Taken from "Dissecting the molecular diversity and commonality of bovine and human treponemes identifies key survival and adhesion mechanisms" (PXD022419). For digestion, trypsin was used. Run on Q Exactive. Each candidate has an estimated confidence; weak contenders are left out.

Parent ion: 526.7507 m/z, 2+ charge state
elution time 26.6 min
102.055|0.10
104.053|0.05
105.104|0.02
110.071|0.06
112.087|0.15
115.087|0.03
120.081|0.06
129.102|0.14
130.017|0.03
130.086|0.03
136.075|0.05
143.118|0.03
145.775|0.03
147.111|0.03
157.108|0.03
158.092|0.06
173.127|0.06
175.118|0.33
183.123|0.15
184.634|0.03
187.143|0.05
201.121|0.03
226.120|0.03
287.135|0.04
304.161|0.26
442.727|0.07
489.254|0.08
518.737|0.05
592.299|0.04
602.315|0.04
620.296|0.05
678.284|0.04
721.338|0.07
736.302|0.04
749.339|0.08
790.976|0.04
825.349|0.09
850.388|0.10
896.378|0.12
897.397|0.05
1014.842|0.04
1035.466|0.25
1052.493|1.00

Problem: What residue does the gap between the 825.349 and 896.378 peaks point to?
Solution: The match is alanine (A): gap 71.029, residue mass 71.037.

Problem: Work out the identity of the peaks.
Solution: 175.118 = y1 +R, 304.161 = y2 +E, 678.284 = y5 +NME, 825.349 = y6 +F, 896.378 = y7 +A, 489.254 = b4, 620.296 = b5 +M, 749.339 = b6 +E, 157.108 = y1-18, 158.092 = y1-17, 287.135 = y2-17, 592.299 = a5, 721.338 = a6, 1052.493 = precursor, 102.055 = Imm-E, 104.053 = Imm-M, 112.087 = Imm-R-17, 120.081 = Imm-F

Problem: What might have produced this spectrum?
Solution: RAFNMEER
P(correct): 99%

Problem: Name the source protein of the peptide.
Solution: Uncharacterized protein (HMPREF9195_01999, A0AA87TE66, Treponema medium), residues 325 to 332.

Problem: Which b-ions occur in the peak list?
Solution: b4, b5 and b6.